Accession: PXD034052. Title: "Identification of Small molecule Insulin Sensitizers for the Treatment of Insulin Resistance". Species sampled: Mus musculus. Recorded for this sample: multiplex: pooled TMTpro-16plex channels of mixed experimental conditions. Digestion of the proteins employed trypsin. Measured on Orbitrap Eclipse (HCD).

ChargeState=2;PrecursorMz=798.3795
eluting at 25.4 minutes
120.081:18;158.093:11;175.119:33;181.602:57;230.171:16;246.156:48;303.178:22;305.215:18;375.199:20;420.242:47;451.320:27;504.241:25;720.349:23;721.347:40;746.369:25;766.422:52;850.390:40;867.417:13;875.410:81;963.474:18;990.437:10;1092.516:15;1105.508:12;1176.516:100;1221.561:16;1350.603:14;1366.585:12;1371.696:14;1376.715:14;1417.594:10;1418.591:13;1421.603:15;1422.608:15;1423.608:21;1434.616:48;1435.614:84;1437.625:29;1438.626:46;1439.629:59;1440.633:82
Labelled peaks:
175.119	y1 +R
246.156	y2 +A
375.199	y3 +E
504.241	y4 +E
746.369	y6 +LE
875.410	y7 +E
990.437	y8 +D
1176.516	y9 +W
420.242	b1 +[TMTpro]-D
721.347	b3 +WD
850.390	b4 +E
963.474	b5 +L
1092.516	b6 +E
1221.561	b7 +E
1350.603	b8 +E
158.093	y1-NH3
305.215	whole tag
Top hit: [TMTpro]-DWDELEEEAR (confidence 99%)
Mods: a TMTpro tag on the N-terminus; Calculated mass: 1594.7436 Da; Explained intensity: 44%; Bond coverage: 9 of 9; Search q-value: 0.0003; Precursor neutral mass: 1594.744 Da